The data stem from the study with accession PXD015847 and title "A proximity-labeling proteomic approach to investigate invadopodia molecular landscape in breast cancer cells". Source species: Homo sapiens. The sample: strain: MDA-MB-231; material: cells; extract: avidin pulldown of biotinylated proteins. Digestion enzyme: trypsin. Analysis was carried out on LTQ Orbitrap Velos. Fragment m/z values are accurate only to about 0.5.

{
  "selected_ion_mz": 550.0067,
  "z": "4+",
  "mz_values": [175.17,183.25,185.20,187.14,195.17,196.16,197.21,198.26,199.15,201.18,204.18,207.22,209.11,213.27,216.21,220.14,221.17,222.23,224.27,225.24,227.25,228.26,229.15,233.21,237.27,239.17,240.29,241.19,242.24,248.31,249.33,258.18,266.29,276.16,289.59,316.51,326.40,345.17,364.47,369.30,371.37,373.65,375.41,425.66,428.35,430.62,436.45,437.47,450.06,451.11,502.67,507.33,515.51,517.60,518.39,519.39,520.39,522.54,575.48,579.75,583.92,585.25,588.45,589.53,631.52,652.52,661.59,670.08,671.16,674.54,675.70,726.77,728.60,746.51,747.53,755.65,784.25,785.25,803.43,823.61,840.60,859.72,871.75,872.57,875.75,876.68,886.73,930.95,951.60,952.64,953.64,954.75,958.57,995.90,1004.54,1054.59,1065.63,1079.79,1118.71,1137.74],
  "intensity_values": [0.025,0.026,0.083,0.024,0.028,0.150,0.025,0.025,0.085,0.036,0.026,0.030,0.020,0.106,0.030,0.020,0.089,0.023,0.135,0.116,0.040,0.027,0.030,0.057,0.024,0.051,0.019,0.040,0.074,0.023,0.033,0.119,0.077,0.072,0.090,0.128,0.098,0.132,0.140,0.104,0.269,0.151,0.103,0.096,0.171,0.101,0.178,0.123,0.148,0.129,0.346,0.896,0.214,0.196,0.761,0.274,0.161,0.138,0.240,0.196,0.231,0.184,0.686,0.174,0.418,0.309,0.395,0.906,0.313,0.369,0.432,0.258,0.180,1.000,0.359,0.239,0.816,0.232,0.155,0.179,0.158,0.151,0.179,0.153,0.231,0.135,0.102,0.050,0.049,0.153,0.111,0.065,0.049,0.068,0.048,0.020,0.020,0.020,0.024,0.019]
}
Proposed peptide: no confident match
Observed mass: 2195.998 Da